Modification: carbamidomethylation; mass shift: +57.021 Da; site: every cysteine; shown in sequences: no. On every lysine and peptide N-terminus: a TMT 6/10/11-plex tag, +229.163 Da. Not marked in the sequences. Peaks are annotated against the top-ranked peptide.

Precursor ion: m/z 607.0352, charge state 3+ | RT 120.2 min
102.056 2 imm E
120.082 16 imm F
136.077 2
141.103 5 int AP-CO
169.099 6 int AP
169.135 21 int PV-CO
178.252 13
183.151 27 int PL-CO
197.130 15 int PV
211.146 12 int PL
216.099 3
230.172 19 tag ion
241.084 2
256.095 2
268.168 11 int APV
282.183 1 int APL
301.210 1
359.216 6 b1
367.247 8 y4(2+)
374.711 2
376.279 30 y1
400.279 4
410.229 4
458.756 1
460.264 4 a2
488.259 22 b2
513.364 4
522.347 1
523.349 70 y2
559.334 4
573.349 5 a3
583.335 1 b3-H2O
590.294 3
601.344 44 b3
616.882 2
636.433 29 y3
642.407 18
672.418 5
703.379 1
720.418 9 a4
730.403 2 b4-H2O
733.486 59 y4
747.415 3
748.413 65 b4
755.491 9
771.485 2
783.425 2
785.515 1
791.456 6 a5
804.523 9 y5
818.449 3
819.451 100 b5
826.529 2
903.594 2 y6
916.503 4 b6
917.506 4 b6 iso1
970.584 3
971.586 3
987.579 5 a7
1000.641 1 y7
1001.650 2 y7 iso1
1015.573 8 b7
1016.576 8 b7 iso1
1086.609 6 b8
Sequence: EELFAPVAPLFK (99%)
Modified residues: only the fixed ones
Chemical formula: C83[13C]8H141N15[15N]2O21
Calculated mass: 1818.0697 Da
Mass error: +7.7 ppm
Share of listed intensity explained: 86%
Backbone bonds with an ion: 11 of 11
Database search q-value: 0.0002
Species: Desulfitobacterium hafniense
Neutral mass: 1818.084 Da

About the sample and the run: Source species: Desulfitobacterium hafniense DCB-2. Experimental condition: strain: DCB-2; material: cells; extract: OFF-Gel peptide fraction; fraction: 02. The digesting enzyme was trypsin. Spectra from Orbitrap Fusion Lumos, fragmentation method HCD.